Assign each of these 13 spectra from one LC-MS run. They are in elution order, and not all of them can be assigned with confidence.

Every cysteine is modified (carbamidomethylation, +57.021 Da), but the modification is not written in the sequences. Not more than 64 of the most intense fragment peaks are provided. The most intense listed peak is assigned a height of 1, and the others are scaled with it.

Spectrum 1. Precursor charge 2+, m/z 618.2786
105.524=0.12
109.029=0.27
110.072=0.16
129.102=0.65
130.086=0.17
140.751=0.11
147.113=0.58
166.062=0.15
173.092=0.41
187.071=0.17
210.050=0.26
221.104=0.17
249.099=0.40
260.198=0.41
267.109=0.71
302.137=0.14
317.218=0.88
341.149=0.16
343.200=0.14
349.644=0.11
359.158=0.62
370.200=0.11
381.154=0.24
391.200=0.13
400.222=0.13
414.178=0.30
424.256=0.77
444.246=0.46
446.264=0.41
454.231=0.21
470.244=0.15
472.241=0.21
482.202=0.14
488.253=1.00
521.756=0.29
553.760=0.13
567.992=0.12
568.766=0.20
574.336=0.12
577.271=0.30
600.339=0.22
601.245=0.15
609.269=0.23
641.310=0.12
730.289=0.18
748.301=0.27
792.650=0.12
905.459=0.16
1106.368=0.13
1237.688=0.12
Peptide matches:
* EHNTHEPPM(+15.99)K (0.99)
Share of listed intensity explained: 48%; Cleavages seen: 7 of 9; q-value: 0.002; Order taken from the database: H5-E6, P8-M9
Fragment annotation:
110.072: imm(H)
129.102: y1-H2O
130.086: y1-NH3
147.113: y1
249.099: b2-H2O
267.109: b2
381.154: b3
391.200: y3
414.178: b7-H2O 2+
424.256: y4-CH4SO
470.244: y4-H2O
482.202: b4
488.253: y4
521.756: y9-CH4SO 2+
553.760: y9 2+
601.245: b5-H2O
609.269: precursor-H2O 2+
730.289: b6-H2O
748.301: b6

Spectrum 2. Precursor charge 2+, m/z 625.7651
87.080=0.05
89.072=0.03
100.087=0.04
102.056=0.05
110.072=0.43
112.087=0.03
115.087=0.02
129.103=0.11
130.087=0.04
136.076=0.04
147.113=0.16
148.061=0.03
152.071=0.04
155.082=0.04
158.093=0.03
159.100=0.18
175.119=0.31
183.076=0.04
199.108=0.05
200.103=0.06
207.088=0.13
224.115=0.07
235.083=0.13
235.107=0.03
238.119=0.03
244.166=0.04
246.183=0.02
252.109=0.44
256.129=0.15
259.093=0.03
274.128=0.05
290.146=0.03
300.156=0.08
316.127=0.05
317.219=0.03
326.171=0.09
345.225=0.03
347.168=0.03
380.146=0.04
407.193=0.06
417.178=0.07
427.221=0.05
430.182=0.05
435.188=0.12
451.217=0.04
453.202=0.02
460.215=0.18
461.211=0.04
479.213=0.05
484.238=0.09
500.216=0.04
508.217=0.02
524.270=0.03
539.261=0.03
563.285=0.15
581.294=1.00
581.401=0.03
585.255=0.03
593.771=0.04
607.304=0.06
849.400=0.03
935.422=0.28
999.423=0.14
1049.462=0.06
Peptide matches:
* HNPM(+15.99)SEYNSR (0.90)
Share of listed intensity explained: 36%; Cleavages seen: 3 of 9; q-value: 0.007; Order taken from the database: H1-N2, P3-E6, Y7-S9
Fragment annotation:
102.056: imm(E)
110.072: imm(H)
112.087: imm(R-NH3)
136.076: imm(Y)
158.093: y1-NH3
175.119: y1
224.115: a2
235.083: b2-NH3
252.109: b2
380.146: int. SEY
500.216: y8 2+
539.261: y4
593.771: precursor-CH4SO 2+
935.422: y8-CH4SO
999.423: y8
1049.462: y9-CH4SO

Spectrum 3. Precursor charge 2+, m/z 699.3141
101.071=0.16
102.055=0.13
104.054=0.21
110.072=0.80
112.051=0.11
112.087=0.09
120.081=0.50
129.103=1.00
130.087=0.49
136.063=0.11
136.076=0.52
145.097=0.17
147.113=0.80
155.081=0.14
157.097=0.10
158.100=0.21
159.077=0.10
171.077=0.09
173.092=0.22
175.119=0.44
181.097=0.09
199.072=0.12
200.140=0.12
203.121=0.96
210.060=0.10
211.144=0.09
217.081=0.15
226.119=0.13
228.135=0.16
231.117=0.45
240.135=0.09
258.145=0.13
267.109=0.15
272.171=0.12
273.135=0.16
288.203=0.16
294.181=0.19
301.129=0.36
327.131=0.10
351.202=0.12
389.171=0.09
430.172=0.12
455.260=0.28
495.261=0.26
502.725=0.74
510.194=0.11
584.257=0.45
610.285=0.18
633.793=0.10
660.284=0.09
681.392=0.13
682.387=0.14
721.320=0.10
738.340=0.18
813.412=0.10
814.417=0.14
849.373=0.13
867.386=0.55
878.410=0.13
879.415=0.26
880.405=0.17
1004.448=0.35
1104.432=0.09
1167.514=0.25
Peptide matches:
* MVYHEQDGSGFK (0.99)
Share of listed intensity explained: 69%; Cleavages seen: 10 of 11; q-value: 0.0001; Order taken from the database: G8-S9
Fragment annotation:
101.071: imm(Q)
102.055: imm(E)
104.054: imm(M)
110.072: imm(H)
120.081: imm(F)
129.103: y1-H2O
130.087: y1-NH3
136.076: imm(Y)
147.113: y1
203.121: a2
231.117: b2
267.109: int. HE
273.135: int. YH-CO
294.181: y2
301.129: int. YH
351.202: y3
430.172: int. YHE
495.261: y5
502.725: y9 2+
510.194: int. HEQD
584.257: y10 2+
610.285: y6
633.793: y11 2+
660.284: b5
721.320: y7-NH3
738.340: y7
849.373: y8-H2O
867.386: y8
1004.448: y9
1104.432: b10
1167.514: y10

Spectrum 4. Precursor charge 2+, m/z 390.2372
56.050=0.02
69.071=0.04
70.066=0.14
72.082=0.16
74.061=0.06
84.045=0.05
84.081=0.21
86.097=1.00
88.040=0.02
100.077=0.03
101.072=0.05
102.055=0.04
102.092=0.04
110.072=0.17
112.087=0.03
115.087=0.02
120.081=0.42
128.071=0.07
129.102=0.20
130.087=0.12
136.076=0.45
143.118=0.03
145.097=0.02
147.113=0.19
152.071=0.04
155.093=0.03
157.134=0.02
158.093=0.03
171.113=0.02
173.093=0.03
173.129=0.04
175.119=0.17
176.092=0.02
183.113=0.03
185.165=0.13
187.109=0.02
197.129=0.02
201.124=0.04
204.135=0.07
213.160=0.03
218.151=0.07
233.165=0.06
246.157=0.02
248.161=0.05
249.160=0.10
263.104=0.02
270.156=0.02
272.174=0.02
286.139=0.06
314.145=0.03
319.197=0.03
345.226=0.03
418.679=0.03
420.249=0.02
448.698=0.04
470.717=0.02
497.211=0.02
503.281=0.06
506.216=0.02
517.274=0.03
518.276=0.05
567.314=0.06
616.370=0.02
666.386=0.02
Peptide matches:
* IVFTATK (0.99)
Share of listed intensity explained: 53%; Cleavages seen: 6 of 6; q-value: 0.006; Order taken from the database: none
Fragment annotation:
72.082: imm(V)
74.061: imm(T)
84.081: imm(K-NH3)
86.097: imm(L/I)
120.081: imm(F)
129.102: y1-H2O
130.087: y1-NH3
145.097: int. TA-CO
147.113: y1
173.093: int. TA
185.165: a2
213.160: b2
248.161: y2
319.197: y3
420.249: y4
567.314: y5
666.386: y6

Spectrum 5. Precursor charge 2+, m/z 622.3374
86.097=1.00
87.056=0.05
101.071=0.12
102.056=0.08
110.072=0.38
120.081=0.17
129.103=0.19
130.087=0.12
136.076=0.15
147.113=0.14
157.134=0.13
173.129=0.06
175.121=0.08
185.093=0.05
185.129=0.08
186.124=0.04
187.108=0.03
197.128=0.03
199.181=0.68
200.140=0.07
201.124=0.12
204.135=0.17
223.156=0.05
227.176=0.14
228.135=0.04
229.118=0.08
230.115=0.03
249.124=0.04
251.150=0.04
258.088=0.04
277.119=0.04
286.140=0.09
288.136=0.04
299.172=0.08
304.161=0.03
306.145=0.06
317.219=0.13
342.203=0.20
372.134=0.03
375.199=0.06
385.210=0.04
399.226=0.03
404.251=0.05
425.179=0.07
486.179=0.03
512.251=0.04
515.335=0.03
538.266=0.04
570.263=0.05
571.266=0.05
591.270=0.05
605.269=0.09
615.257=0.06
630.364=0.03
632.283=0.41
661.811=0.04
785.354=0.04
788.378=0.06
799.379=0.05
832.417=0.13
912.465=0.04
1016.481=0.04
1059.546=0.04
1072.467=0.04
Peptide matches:
* ALNISDDVIQR (0.80)
* LIDIGVPCNNK as its M+1 isotope (0.05)
* none of these (0.15)
Fragment annotation, taking the likeliest candidate:
86.097: imm(L/I)
87.056: imm(N)
101.071: imm(Q)
157.134: a2
175.121: y1
185.129: b2
299.172: b3
515.335: y4
630.364: y5
832.417: y7
1059.546: y9

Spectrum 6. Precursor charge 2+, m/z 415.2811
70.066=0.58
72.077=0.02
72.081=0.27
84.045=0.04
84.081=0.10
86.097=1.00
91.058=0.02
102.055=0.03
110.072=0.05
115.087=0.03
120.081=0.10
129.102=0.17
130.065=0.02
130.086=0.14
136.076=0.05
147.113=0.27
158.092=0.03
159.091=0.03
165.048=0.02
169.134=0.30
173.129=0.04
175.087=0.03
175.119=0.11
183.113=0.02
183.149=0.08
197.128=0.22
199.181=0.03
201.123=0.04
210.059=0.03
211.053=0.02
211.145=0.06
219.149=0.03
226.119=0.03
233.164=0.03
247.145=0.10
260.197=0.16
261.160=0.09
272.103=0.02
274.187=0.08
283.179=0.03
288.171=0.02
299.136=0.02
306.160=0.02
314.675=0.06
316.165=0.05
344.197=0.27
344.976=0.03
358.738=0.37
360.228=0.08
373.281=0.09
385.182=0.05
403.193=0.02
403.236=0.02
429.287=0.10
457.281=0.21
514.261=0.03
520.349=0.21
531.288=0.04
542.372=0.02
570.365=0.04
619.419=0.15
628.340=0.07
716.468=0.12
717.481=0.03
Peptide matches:
* LPVFLIK (0.99)
Share of listed intensity explained: 81%; Cleavages seen: 6 of 6; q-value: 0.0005; Order taken from the database: none
Fragment annotation:
70.066: imm(P)
72.081: imm(V)
84.081: imm(K-NH3)
86.097: imm(L/I)
120.081: imm(F)
129.102: y1-H2O
130.086: y1-NH3
147.113: y1
169.134: int. PV-CO
183.149: a2
197.128: int. PV
211.145: b2
219.149: int. VF-CO
233.164: int. FL-CO
247.145: int. VF
260.197: y2
261.160: int. FL
344.197: int. PVF
358.738: y6 2+
360.228: int. VFL
373.281: y3
429.287: a4
457.281: b4
520.349: y4
542.372: a5
570.365: b5
619.419: y5
716.468: y6

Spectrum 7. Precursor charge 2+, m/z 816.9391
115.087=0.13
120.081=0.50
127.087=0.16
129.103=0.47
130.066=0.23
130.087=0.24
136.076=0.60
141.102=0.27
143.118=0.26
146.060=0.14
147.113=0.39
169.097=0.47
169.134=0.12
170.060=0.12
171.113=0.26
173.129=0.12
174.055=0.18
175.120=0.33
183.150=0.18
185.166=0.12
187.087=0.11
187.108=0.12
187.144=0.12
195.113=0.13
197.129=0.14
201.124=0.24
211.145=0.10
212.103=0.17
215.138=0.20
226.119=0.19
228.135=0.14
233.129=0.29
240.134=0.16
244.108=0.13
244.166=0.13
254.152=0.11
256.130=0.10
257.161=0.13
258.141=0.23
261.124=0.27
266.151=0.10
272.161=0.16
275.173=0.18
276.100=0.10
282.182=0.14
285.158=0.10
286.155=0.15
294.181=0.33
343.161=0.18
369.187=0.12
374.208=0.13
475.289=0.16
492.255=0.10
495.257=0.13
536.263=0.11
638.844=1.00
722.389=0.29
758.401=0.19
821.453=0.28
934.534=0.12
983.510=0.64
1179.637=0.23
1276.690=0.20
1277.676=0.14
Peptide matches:
* VWAPPVPQPQFPNR (0.90)
Share of listed intensity explained: 28%; Cleavages seen: 6 of 13; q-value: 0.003; Order taken from the database: V1-W2, P5-V6, P7-Q8, P9-N13
Fragment annotation:
120.081: imm(F)
175.120: y1
266.151: int. APP
286.155: b2
294.181: int. PPV
369.187: y3-NH3
492.255: y8 2+
638.844: y11 2+
758.401: y6
983.510: y8
1179.637: y10
1276.690: y11

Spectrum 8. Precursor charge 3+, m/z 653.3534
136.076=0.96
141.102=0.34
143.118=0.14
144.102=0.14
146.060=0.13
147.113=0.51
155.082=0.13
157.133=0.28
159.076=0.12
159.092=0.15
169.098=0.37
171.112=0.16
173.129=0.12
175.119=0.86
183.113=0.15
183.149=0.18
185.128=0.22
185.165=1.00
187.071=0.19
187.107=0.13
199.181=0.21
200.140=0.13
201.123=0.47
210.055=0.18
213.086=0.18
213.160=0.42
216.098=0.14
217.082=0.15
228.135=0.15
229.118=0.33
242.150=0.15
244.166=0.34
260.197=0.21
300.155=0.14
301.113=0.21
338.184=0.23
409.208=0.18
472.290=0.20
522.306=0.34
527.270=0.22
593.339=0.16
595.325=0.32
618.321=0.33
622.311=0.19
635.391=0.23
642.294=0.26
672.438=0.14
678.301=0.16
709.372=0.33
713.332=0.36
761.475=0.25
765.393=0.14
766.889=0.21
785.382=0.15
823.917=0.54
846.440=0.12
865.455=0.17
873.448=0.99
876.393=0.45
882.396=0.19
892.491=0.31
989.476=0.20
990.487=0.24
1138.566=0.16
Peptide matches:
* VIVNDLDMDRDGTLLLR (0.99)
Share of listed intensity explained: 29%; Cleavages seen: 8 of 16; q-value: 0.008; Order taken from the database: V1-I2, L6-D7, M8-D9, R10-D11, G12-L16
Fragment annotation:
175.119: y1
185.165: a2
213.160: b2
472.290: y8 2+
595.325: y10 2+
672.438: y6
709.372: y12 2+
766.889: y13 2+
823.917: y14 2+
873.448: y15 2+

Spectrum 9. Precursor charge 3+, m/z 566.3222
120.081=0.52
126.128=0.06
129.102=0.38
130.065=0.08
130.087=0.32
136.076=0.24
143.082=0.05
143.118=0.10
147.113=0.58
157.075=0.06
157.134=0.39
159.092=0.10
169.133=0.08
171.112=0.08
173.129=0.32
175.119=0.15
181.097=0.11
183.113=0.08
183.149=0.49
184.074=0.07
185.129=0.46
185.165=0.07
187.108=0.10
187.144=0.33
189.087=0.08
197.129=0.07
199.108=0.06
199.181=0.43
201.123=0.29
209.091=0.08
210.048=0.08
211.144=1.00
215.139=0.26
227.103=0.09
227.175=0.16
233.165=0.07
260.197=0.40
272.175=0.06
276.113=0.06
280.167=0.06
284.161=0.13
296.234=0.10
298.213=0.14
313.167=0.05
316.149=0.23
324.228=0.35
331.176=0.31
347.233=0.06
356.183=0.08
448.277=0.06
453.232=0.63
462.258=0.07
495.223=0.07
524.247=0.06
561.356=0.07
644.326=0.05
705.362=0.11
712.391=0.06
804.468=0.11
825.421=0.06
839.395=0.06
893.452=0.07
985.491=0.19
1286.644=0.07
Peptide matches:
* LAILSTIDSAHISDIK (0.99)
Share of listed intensity explained: 28%; Cleavages seen: 8 of 15; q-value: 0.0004; Order taken from the database: L1-A2, S5-I7, D8-A10, H11-I12, S13-D14
Fragment annotation:
129.102: y1-H2O
130.087: y1-NH3
147.113: y1
157.134: a2
185.129: b2
260.197: y2
298.213: b3
316.149: int. IDS
462.258: y4
712.391: y6
985.491: y9
1286.644: y12

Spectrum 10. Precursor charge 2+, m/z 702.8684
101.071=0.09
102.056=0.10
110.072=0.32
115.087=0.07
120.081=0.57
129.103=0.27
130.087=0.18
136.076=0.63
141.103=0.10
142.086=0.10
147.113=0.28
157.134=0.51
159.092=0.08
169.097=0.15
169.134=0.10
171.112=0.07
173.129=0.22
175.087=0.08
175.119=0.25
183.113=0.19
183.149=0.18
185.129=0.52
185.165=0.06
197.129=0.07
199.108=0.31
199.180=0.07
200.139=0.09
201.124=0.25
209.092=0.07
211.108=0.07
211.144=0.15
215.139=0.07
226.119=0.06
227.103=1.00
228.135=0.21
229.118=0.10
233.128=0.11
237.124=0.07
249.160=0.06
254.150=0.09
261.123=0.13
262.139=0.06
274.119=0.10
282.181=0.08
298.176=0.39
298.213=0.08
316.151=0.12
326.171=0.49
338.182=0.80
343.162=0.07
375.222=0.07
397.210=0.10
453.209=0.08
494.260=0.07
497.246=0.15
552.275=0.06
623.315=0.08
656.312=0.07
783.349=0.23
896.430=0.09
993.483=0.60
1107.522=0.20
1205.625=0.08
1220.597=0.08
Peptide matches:
* AILNPLCAVDYR (0.99)
Share of listed intensity explained: 35%; Cleavages seen: 10 of 11; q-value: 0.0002; Order taken from the database: A1-I2
Fragment annotation:
136.076: imm(Y)
157.134: a2
175.119: y1
185.129: b2
298.213: b3
338.182: y2
453.209: y3
497.246: y8 2+
552.275: y4
623.315: y5
656.312: int. PLCAVD
783.349: y6
896.430: y7
993.483: y8
1107.522: y9

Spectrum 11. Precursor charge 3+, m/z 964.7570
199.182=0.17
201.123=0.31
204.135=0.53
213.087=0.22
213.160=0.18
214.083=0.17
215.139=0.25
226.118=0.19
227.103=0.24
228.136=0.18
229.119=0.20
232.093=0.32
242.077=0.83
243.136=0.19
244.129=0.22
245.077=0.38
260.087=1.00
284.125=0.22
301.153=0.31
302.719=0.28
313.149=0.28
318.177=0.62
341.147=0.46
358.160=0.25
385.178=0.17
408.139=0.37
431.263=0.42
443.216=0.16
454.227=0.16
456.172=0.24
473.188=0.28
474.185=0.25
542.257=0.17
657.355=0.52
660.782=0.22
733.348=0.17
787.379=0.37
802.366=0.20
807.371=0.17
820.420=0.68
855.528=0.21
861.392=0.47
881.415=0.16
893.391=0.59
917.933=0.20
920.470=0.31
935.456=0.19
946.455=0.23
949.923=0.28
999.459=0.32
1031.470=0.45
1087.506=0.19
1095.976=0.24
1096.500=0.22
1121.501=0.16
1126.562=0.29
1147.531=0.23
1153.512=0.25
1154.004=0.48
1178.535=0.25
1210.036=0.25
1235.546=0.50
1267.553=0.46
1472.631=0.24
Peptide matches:
* DGSVDLDEYIGDM(+15.99)YRPDDYPELNGK (0.99)
Share of listed intensity explained: 74%; Cleavages seen: 16 of 24; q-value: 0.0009; Order taken from the database: D1-S3, G11-D12, M13-R15, P16-D17, P20-E21, G24-K25
Fragment annotation:
201.123: int. DL-CO
204.135: y2
213.087: int. PD
215.139: int. EL-CO
226.118: int. GSV-H2O
227.103: int. PE
228.136: int. LN
229.119: int. DL
232.093: a3
242.077: b3-H2O
243.136: int. EL
244.129: int. GSV
245.077: int. DE
260.087: b3
301.153: y3-NH3
318.177: y3
341.147: b4-H2O
358.160: int. LDE
408.139: int. DEY
431.263: y4
443.216: int. VDLD
454.227: int. PELN
456.172: b5-H2O
473.188: int. DLDE
474.185: b5
657.355: y6
807.371: y13 2+
820.420: y7
861.392: y15-CH4SO 2+
893.391: y15 2+
917.933: y16-CH4SO 2+
935.456: y8
949.923: y16 2+
999.459: y17-CH4SO 2+
1031.470: y17 2+
1095.976: y18 2+
1121.501: y19-CH4SO 2+
1147.531: y10
1153.512: y19 2+
1154.004: y19 2+ M+1
1210.036: y20 2+
1267.553: y21 2+

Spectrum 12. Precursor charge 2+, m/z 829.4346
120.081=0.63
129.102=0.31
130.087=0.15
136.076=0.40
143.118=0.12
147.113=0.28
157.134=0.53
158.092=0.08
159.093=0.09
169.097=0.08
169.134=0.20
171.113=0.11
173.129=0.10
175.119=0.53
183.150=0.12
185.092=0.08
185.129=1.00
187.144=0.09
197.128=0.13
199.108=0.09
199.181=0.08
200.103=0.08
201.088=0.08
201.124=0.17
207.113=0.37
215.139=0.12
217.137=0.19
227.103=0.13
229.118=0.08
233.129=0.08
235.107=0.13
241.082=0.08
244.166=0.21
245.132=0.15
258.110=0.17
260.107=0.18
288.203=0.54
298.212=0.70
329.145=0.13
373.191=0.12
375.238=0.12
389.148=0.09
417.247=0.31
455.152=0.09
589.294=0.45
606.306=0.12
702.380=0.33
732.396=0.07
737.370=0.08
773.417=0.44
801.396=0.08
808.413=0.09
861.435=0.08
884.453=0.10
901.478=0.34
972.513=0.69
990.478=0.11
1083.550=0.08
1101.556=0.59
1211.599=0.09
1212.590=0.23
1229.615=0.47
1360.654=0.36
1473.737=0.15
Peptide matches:
* AILMQEAQALGDEIR (0.99)
Share of listed intensity explained: 66%; Cleavages seen: 12 of 14; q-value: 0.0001; Order taken from the database: A1-I2, G11-D12
Fragment annotation:
143.118: int. LG-CO
157.134: a2
158.092: y1-NH3
171.113: int. LG
175.119: y1
185.129: b2
200.103: int. AQ
201.088: int. EA
217.137: int. LM-CO
245.132: int. LM
258.110: int. QE
260.107: int. MQ
288.203: y2
298.212: b3
329.145: int. QEA
373.191: int. LMQ
389.148: int. MQE
417.247: y3
589.294: y5
606.306: y11-H2O 2+
702.380: y6
737.370: y13 2+
773.417: y7
884.453: y8-NH3
901.478: y8
972.513: y9
1083.550: y10-H2O
1101.556: y10
1211.599: y11-H2O
1212.590: y11-NH3
1229.615: y11
1360.654: y12
1473.737: y13

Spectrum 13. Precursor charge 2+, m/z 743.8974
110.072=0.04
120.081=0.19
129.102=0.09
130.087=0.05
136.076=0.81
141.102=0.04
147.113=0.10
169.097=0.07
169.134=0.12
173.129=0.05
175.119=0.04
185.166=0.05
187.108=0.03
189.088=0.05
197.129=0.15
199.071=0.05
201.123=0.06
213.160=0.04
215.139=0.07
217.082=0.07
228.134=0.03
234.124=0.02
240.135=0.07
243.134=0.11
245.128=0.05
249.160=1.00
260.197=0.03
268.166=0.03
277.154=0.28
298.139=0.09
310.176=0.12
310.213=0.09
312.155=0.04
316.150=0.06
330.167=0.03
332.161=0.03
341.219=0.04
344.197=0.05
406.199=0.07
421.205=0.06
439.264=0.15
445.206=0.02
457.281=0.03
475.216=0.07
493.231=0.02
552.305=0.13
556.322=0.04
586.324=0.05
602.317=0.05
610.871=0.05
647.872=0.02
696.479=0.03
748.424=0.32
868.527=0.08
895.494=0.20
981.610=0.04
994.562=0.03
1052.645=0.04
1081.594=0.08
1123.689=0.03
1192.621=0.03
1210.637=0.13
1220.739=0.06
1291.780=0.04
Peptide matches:
* YIESVFPVLEYK (0.99)
Share of listed intensity explained: 82%; Cleavages seen: 8 of 11; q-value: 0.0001; Order taken from the database: Y1-I2, P7-V8, L9-E10
Fragment annotation:
120.081: imm(F)
129.102: y1-H2O
130.087: y1-NH3
136.076: imm(Y)
147.113: y1
169.097: int. SV-H2O
169.134: int. PV-CO
185.166: int. VL-CO
187.108: int. SV
189.088: int. ES-CO
197.129: int. PV
199.071: int. ES-H2O
213.160: int. VL
215.139: int. IE-CO
217.082: int. ES
243.134: int. IE
245.128: int. FP
249.160: a2
277.154: b2
298.139: int. ESV-H2O
310.176: y2
310.213: int. PVL
312.155: int. IES-H2O
316.150: int. ESV
330.167: int. IES
344.197: int. VFP
406.199: b3
421.205: y3-H2O
457.281: int. FPVL
475.216: b4-H2O
493.231: b4
552.305: y4
602.317: int. PVLEY
748.424: y6
895.494: y7
994.562: y8
1081.594: y9
1192.621: y10-H2O
1210.637: y10

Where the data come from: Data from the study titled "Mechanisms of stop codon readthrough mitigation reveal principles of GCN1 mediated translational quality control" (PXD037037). Organisms in this study: Caenorhabditis elegans and Homo sapiens. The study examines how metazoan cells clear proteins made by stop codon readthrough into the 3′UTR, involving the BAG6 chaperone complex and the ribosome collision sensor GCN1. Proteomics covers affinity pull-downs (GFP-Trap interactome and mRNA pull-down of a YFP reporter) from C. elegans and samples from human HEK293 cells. Peptides were produced with trypsin as the protease. Acquisition details: instrument Q Exactive HF, fragmentation HCD.